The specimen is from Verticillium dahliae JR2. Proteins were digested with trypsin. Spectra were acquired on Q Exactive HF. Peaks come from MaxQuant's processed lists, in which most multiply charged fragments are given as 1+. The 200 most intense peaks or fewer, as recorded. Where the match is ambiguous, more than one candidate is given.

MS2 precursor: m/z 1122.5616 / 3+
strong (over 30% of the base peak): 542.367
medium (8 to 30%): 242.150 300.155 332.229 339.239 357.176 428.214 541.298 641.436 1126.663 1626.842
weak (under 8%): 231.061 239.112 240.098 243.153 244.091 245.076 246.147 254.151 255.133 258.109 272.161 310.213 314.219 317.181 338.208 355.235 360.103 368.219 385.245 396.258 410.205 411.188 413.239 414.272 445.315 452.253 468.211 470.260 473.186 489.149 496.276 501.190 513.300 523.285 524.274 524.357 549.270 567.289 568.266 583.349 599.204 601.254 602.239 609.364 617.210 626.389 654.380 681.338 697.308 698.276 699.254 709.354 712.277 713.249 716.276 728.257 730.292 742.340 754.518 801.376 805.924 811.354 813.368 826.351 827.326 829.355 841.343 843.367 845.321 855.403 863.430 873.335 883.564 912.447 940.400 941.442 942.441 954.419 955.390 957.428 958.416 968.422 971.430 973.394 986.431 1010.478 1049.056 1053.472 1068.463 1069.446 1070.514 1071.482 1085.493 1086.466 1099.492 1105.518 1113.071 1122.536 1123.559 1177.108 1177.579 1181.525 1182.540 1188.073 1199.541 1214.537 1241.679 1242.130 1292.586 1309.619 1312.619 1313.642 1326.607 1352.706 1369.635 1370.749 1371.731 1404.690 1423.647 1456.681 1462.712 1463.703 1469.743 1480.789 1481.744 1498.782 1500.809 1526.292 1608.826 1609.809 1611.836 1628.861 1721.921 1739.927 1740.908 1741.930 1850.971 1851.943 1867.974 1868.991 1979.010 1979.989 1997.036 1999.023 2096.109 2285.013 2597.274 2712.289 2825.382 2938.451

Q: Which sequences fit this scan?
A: ADIQLLDDEEQVEQIQQEDGWELVPLKGK, very high, 99%

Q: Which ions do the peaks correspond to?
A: 231.061 is internal DD, 240.098 is internal EQ-H2O, 242.150 is internal IQ, 243.153 is internal IQ iso1, 245.076 is internal DE, 258.109 is internal EQ, 272.161 is a3, 300.155 is b3, 310.213 is internal LVP, 314.219 is y3-H2O, 332.229 is y3, 339.239 is internal PLK, 355.235 is internal IQL, 357.176 is internal DIQ, 360.103 is internal DDE, 396.258 is internal PLKG, 410.205 is b4-H2O, 411.188 is b4-NH3, 428.214 is b4, 445.315 is y4, 470.260 is internal DIQL, 473.186 is internal LDDE, 489.149 is internal DDEE, 513.300 is a5, 523.285 is b5-H2O, 524.274 is b5-NH3, 541.298 is b5, 542.367 is y5, 626.389 is a6, 641.436 is y6, 654.380 is b6, 754.518 is y7, 883.564 is y8, 1126.663 is y10, 1177.108 is y20²⁺, 1241.679 is y11, 1352.706 is y12-H2O, 1369.635 is b12, 1370.749 is y12, 1404.690 is y24-NH3²⁺, 1469.743 is y25²⁺, 1480.789 is y13-H2O, 1481.744 is y13-NH3, 1498.782 is y13, 1608.826 is y14-H2O, 1609.809 is y14-NH3, 1626.842 is y14, 1721.921 is y15-H2O, 1739.927 is y15, 1850.971 is y16-NH3, 1867.974 is y16, 1868.991 is y16 iso1, 1979.010 is y17-H2O, 1979.989 is y17-NH3, 1997.036 is y17, 2096.109 is y18, 2597.274 is y22, 2712.289 is y23, 2825.382 is y24, 2938.451 is y25

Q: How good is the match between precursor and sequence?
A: That is an error of -1.3 ppm, since the calculated m/z is 1122.5631.